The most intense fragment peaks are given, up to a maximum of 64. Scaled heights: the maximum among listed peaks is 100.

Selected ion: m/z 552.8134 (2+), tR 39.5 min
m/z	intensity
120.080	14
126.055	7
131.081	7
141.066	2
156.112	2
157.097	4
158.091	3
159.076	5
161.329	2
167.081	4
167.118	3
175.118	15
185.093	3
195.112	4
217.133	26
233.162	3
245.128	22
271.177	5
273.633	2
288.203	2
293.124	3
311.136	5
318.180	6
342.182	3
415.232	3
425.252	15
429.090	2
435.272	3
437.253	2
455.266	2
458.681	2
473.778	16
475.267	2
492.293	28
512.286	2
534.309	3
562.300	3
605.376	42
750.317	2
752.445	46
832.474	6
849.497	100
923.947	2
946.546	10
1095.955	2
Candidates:
- ASPPFLGFLR: 99%
Modified residues: none
Molecular formula: C54H81N13O12
Calculated mass: 1103.6128 Da
Precursor mass error: -0.5 ppm
Precursor neutral mass: 1103.612 Da
Identified fragments: 175.118 (y1), 288.203 (y2), 435.272 (y3), 492.293 (y4), 605.376 (y5), 752.445 (y6), 849.497 (y7), 425.252 (y7++), 946.546 (y8), 473.778 (y8++), 159.076 (b2), 158.091 (y1-NH3), 271.177 (y2-NH3), 475.267 (y4-NH3), 832.474 (y7-NH3), 141.066 (b2-H2O), 131.081 (a2), 157.097 (internal SP-CO), 167.081 (internal SP-H2O), 167.118 (internal PP-CO), 185.093 (internal SP), 195.112 (internal PP), 217.133 (internal PF-CO), 245.128 (internal PF), 318.180 (internal FLG), 342.182 (internal PPF), 415.232 (internal PFLG), 455.266 (internal PPFL), 512.286 (internal PPFLG), 562.300 (internal PFLGF), 120.080 (immonium F)

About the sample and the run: Sample origin: Haloferax volcanii. Nickel-chelating Sepharose affinity eluates dialyzed, trypsin digested, C18 desalted; nanoLC on 50 cm C18 column, Orbitrap Velos Pro, data-dependent CID or HCD MS/MS; Proteome Discoverer SEQUEST search. Sample conditions: material: cytoplasmic extract, nickel affinity eluate; extract: His6-tag co-affinity isolation, tryptic digest. Digest: trypsin. The instrument in this experiment was LTQ Orbitrap Velos; ions were fragmented by HCD.